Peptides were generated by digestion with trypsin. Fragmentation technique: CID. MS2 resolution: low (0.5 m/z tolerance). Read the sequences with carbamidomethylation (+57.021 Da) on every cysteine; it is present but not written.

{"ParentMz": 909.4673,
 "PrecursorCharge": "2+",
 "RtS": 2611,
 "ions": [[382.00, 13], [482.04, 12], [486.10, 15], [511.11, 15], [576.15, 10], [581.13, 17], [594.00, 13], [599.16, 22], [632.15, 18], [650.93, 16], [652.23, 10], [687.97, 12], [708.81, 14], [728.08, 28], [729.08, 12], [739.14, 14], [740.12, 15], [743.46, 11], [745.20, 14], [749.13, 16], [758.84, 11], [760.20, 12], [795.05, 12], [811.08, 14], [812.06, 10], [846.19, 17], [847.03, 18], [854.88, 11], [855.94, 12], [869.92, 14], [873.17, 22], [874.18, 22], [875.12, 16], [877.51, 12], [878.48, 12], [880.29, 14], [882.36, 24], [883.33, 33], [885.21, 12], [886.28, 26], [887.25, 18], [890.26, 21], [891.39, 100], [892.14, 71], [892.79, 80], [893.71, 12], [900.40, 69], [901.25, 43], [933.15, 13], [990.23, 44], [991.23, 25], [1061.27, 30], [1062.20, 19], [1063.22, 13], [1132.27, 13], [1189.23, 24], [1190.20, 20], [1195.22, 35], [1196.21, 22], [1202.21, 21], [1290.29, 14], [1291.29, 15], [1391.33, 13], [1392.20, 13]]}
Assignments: {"511.11": "b(5)-NH3", "739.14": "b(8)-H2O", "740.12": "b(8)-NH3", "846.19": "y(8)", "885.21": "b(10)", "900.40": "prec-H2O^2", "933.15": "y(9)", "990.23": "y(10)", "991.23": "y(10) M+1", "1061.27": "y(11)", "1062.20": "y(11) M+1", "1132.27": "y(12)", "1189.23": "y(13)", "1190.20": "y(13) M+1", "1290.29": "y(14)", "1391.33": "y(15)", "1392.20": "y(15) M+1"}
ID: QQGLTTGAAGSSAEELVAK
P(correct): 99%
Calculated monoisotopic mass: 1816.9167 Da; Matched intensity: 27%; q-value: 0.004; Order not fixed by the main ion series: Q1-L4, S12-K19